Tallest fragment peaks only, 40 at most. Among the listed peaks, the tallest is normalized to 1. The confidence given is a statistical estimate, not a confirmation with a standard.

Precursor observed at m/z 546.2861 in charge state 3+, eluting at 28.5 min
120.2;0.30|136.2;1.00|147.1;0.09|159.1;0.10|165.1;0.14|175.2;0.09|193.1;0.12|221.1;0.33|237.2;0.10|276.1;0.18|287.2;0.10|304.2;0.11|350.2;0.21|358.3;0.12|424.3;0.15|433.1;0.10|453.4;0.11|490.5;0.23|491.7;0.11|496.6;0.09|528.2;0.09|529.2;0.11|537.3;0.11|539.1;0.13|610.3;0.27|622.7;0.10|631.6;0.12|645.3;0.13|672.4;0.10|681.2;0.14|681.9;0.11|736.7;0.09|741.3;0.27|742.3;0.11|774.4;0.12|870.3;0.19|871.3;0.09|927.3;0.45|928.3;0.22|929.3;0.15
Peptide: FQVHTHLQ[+0.9840]VIEER [98%]
Theoretical neutral mass: 1635.8369 Da
Bonds covered: 6 of 12
Source protein: Amyloid beta precursor like protein 1 (APLP1, P51693)
Location: 447-459
Taxon: Homo sapiens
Precursor neutral mass: 1635.836 Da
Assignments: 120.2 (Imm-F), 175.2 (y1), 276.1 (b2), 287.2 (y2-NH3), 304.2 (y2), 358.3 (b3-NH3), 433.1 (y3), 528.2 (y4-H2O), 529.2 (y4-NH3), 537.3 (b9-H2O++), 645.3 (y5), 774.4 (y6)

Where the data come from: The sample was sourced from Homo sapiens. Sample conditions: material: cerebrospinal fluid. Digestion was done with trypsin. Acquired on Orbitrap Fusion Lumos with HCD. Low-resolution MS/MS; allow 0.5 m/z on fragment masses.